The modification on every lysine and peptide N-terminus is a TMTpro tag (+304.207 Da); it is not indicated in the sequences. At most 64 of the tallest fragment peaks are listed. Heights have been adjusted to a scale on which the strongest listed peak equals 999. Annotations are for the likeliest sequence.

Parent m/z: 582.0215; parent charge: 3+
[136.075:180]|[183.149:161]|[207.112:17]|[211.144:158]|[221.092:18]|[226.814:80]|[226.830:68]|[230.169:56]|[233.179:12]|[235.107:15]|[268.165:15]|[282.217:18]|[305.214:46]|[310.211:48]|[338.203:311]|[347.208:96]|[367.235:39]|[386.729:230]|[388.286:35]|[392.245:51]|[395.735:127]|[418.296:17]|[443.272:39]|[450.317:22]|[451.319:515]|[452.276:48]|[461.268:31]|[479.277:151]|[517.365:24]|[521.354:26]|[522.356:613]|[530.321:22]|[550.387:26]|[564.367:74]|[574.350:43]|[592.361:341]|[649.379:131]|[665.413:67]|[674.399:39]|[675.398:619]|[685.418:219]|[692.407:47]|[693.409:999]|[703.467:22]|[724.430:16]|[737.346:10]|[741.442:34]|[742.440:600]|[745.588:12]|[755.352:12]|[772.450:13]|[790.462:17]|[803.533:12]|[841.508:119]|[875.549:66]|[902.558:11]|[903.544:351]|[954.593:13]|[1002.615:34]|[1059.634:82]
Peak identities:
- b4, 693.409
- b4-H2O, 675.398
- y2, 522.356
- y4, 742.440
- y1, 451.319
- b6, 903.544
- b3, 592.361
- y3, 685.418
- immonium Y, 136.075
- int PL-CO, 183.149
- int PL, 211.144
- b2, 479.277
- y5, 841.508
- b8, 1059.634
- a3, 564.367
- a4, 665.413
- a6, 875.549
- b1, 392.245
- int PLV, 310.211
- cleaved tag, 305.214
- b3-H2O, 574.350
- int PLVG, 367.235
- b7, 1002.615
- b2-H2O, 461.268
- int GY, 221.092
- int YA-CO, 207.112
- b5, 790.462
- y4-H2O, 724.430
- int YA, 235.107
- y6, 954.593
- b5-H2O, 772.450
Peptide candidates:
* SSLTPLVGYAK (prob. 99%)
Modified residues: only the fixed ones | Formula: C68[13C]14H136N14[15N]4O22 | Calculated monoisotopic mass: 1743.0428 Da | Precursor mass error: -0.1 ppm | Matched intensity: 78% | Bond coverage: 10 of 10 | Protein's organism: Bdellovibrio bacteriovorus | Order taken from the database: none

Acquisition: Material from Bdellovibrio bacteriovorus HD100 was analysed. Recorded for this sample: strain: HD100 and K-12 MG1655; material: cell pellet; genotype: wild type; medium: Ca/HEPES buffer. Enzyme: trypsin. The peptides were measured on Orbitrap Fusion Lumos.